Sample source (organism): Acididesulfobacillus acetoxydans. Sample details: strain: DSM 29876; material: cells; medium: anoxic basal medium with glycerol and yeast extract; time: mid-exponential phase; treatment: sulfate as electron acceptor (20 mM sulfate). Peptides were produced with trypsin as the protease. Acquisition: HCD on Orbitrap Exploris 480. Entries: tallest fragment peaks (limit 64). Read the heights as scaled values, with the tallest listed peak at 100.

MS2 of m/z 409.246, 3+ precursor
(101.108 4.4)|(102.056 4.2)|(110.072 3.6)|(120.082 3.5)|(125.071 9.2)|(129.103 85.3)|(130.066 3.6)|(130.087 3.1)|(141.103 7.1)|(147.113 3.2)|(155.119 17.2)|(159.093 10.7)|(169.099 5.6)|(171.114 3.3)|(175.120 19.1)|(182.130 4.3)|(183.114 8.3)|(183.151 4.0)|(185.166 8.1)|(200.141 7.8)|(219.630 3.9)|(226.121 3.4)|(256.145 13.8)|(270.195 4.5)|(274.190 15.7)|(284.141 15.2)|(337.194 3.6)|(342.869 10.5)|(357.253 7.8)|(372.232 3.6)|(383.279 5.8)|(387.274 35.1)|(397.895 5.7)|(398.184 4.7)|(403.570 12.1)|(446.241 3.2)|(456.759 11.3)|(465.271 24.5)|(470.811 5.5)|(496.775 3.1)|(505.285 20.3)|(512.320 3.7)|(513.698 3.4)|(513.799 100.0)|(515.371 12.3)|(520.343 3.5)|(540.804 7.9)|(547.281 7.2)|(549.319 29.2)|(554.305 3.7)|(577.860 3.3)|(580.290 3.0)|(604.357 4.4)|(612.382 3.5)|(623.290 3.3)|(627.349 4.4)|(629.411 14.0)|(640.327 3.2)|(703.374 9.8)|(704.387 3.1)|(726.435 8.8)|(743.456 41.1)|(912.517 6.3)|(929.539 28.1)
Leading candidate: KAPWNNKLVR
How sure: very strong
Also possible: nothing close
Modified residues: none | Elemental formula: C56H92N18O13 | Theoretical neutral mass: 1224.7091 Da | Intensity explained: 67% | Species: Acididesulfobacillus acetoxydans
Peak labels:
y1 +R: 175.12
y2 +V: 274.19
y3 +L: 387.27
y4 +K: 515.37
y5 +N: 629.41
y6 +N: 743.46
y6++: 372.23
y7 +W: 929.54
y7++: 465.27
y8++ +P: 513.80
y8+++: 342.87
y9++ +A: 549.32
b2 +KA: 200.14
y5-NH3: 612.38
y6-NH3: 726.44
y7-NH3: 912.52
y7-NH3++: 456.76
y8-NH3++: 505.29
y9-NH3++: 540.80
b2-H2O: 182.13
b2-NH3: 183.11
b5-NH3: 580.29
a1: 101.11
prec-NH3+++: 403.57
internal AP-CO: 141.10
internal AP: 169.10
internal PW-CO: 256.15
internal PW: 284.14
internal PWN: 398.18
internal PWNNK: 640.33
Imm-W: 159.09